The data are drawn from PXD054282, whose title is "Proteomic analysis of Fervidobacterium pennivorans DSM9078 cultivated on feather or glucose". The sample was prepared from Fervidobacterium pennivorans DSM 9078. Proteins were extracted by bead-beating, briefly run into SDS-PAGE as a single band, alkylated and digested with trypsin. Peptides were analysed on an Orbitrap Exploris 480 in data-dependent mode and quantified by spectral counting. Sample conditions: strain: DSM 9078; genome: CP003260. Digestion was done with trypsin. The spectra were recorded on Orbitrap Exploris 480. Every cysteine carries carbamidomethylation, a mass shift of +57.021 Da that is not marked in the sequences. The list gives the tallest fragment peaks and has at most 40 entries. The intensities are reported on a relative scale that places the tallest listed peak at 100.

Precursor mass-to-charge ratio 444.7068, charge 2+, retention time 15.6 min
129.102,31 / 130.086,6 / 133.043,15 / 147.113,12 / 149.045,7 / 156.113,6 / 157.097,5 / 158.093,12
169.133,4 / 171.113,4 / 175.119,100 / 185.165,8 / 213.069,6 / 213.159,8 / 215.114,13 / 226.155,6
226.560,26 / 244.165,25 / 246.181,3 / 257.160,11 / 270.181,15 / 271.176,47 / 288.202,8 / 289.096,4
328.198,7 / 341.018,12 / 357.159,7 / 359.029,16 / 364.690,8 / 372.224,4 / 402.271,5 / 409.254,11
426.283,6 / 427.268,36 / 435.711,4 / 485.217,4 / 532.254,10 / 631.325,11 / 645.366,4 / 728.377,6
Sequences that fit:
  CPVCGAPK | 99%
Elemental formula: C36H61N11O11S2 | Precursor error: -0.3 ppm | Explained intensity: 26% | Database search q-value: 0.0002 | Protein's organism: Fervidobacterium pennivorans
Marked peaks:
y1-H2O 129.10
y2 244.17
a1 133.04
y1 147.11
y6 631.33
y5 532.25
y7²⁺ 364.69
b3 357.16
y7 728.38
y2-H2O 226.16
y1-NH3 130.09
y4 372.22